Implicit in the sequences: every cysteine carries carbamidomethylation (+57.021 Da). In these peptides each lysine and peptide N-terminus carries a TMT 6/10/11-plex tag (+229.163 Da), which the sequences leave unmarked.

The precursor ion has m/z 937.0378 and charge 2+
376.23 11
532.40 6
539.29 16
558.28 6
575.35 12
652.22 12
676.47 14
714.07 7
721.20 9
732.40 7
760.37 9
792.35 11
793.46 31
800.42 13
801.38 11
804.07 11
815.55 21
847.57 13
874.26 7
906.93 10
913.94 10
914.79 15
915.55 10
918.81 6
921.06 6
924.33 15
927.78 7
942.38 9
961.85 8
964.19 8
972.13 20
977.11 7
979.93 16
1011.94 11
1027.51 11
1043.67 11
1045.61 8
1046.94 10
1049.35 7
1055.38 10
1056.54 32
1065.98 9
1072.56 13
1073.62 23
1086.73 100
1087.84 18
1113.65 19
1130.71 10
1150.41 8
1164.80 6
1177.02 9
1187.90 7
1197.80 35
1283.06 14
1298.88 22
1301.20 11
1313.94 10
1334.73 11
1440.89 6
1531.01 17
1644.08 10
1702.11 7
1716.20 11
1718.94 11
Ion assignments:
- 376.23: y1 +K
- 539.29: y2 +Y
- 800.42: y4 +NF
- 1113.65: y7 +SLL
- 760.37: b5
- 847.57: b6 +S
- 1073.62: b8 +LL
- 1334.73: b10 +NF
- 532.40: a3
- 732.40: a5
- 1045.61: a8
Peptide call: IGCTVSLLNFYK (secure, 99%)
Precursor mass error: +1.4 ppm
Bonds covered: 5 of 11
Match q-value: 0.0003
Organism: Homo sapiens
Observed mass: 1872.061 Da
Order not shown by the fragments: I1-V5, N9-F10

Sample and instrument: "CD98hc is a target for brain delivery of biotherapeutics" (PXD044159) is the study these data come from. Taxonomy: Homo sapiens. Proteolysis: trypsin. Instrument: Orbitrap Fusion; fragmentation: CID. Fragment masses are of low resolution, good to about 0.5 m/z.